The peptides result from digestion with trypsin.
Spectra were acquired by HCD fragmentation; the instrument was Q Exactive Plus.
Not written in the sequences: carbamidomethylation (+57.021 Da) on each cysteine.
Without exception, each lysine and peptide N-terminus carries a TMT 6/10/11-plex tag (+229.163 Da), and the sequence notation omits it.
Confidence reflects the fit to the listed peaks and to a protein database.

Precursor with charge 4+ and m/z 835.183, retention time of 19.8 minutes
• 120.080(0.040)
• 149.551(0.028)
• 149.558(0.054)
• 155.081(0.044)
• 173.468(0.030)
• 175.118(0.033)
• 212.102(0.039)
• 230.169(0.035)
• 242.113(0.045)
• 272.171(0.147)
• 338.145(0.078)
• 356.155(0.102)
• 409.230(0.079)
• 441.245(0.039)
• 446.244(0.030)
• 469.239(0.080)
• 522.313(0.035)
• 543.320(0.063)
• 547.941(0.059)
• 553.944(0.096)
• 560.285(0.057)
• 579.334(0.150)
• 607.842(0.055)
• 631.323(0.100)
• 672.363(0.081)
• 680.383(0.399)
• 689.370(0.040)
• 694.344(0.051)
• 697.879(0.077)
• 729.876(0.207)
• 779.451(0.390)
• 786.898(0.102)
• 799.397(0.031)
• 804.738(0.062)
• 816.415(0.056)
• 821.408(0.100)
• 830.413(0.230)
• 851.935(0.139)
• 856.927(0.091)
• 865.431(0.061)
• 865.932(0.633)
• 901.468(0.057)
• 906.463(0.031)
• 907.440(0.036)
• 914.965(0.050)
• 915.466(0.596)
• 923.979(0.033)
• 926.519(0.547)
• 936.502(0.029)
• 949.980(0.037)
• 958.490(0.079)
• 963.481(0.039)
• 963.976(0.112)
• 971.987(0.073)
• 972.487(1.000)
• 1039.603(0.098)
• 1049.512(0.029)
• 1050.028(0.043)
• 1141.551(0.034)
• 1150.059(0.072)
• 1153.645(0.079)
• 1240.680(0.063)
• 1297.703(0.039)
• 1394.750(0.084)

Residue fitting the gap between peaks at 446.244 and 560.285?
The step is 114.041; asparagine (N) has residue mass 114.043 and matches it.

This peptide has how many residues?
27 amino acid residues.

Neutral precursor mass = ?
From (m/z − 1.00728) × 4 we get 3336.703 Da.

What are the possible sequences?
SENAPKEEDNSAVNPGSNLFVTGIHPR (0.99)

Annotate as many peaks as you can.
y1 175.12 | y2 272.17 | y3 409.23 | y4 522.31 | y5 579.33 | y6 680.38 | y7 779.45 | y8 926.52 | y9 1039.60 | y10 1153.65 | y11 1240.68 | y12 1297.70 | y13 1394.75 | y13(2+) 697.88 | b2 446.24 | b3 560.29 | b4 631.32 | b6(2+) 543.32 | b7(2+) 607.84 | b8(2+) 672.36 | b9(2+) 729.88 | b10(2+) 786.90 | b11(2+) 830.41 | b12(2+) 865.93 | b13(2+) 915.47 | b14(2+) 972.49 | b18(2+) 1150.06 | y13-17(2+) 689.37 | b11-18(2+) 821.41 | b12-18(2+) 856.93 | b13-18(2+) 906.46 | b14-18(2+) 963.48 | b14-17(2+) 963.98 | b18-17(2+) 1141.55 | internal PG 155.08 | internal NP 212.10 | internal PGS 242.11 | internal NPGS 356.16 | internal PGSNL 469.24 | immonium F 120.08 | tag ion 230.17

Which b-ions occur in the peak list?
b2, b3, b4, b6, b7, b8, b9, b10, b11, b12, b13, b14 and b18.